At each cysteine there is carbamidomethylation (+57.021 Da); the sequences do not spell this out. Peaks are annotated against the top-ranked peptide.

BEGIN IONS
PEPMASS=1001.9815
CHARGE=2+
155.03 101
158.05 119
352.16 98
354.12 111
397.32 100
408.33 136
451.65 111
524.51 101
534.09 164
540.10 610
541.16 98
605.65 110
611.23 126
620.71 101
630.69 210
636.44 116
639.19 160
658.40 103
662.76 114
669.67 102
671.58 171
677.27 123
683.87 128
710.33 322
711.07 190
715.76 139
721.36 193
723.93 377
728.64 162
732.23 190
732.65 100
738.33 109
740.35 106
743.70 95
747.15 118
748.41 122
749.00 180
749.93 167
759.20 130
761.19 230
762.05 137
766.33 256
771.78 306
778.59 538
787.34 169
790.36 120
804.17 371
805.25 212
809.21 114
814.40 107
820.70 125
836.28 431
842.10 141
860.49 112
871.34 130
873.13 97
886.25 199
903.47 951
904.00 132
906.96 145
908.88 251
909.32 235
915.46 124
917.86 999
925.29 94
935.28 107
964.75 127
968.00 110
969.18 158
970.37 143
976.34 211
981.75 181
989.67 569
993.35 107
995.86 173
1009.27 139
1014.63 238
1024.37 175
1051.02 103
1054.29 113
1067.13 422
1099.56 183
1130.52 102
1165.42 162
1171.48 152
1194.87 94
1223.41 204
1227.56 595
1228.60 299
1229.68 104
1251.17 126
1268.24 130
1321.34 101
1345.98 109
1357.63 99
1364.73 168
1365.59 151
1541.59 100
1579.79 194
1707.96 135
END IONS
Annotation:
761.19  y7
915.46  y9
1099.56  y11
1227.56  y13
1364.73  y14
908.88  y18^2
540.10  b5
639.19  b6
1357.63  b14
158.05  y1-17
886.25  b9-18
611.23  a6
748.41  a7
541.16  b5+i
762.05  y7+i
1228.60  y13+i
1365.59  y14+i
Candidates, best first:
#1 ADTHDVHGAALGPDEVAATR (prob. 99%)
Mods: none; Elemental formula: C83H131N27O31; Monoisotopic mass: 2001.9504 Da; Measured neutral mass: 2001.948 Da; Order not shown by the fragments: A1-D2, T3-D5, G8-A9, A10-L11, G12-P13, E15-R20

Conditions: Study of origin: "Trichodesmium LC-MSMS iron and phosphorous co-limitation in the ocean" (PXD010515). The sample was prepared from Trichodesmium erythraeum IMS101. Sample conditions: strain: IMS101. Proteolysis was carried out with trypsin. Instrument = Orbitrap Fusion. Fragment m/z values are accurate only to about 0.5.